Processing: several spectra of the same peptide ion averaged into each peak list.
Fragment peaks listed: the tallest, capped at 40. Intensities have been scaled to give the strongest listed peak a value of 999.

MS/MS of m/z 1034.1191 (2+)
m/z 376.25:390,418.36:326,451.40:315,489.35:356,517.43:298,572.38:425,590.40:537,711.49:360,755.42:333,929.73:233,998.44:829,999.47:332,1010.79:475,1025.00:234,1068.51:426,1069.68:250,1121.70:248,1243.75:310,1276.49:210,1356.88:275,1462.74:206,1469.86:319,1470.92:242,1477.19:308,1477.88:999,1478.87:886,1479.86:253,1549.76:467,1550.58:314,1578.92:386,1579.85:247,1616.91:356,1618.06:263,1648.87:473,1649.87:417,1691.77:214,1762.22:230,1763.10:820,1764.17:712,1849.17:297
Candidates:
1. [+304.2054]-ALTPLEQGEILFK[+304.2054] [very high, 99%]
Modifications: an iTRAQ 8-plex tag on the N-terminus and an iTRAQ 8-plex tag on K13 | Formula: C82[13C]14H159N21[15N]2O26 | Theoretical neutral mass: 2066.2237 Da | Share of listed intensity explained: 50% | Cleavages seen: 9 of 12 | Source protein: Divinyl chlorophyllide a 8-vinyl-reductase, chloroplastic (DVR, Q1H537) | Location: 309-321 | Stretches of unproven order: P4-E6, G8-E9
Peak labels: 451.40 [y1], 711.49 [y3], 1010.79 [y6], 1477.88 [y10], 1578.92 [y11], 376.25 [b1], 489.35 [b2], 590.40 [b3], 929.73 [b6], 1243.75 [b9], 1356.88 [b10], 1469.86 [b11], 1616.91 [b12], 1121.70 [y7-NH3], 572.38 [b3-H2O], 1025.00 [prec-H2O^2], 1470.92 [b11 isotope], 1478.87 [y10 isotope], 1579.85 [y11 isotope], 1618.06 [b12 isotope]

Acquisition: The sample derives from Arabidopsis thaliana. MS/MS fragmentation: CID. MS2 resolution: low (0.5 m/z tolerance).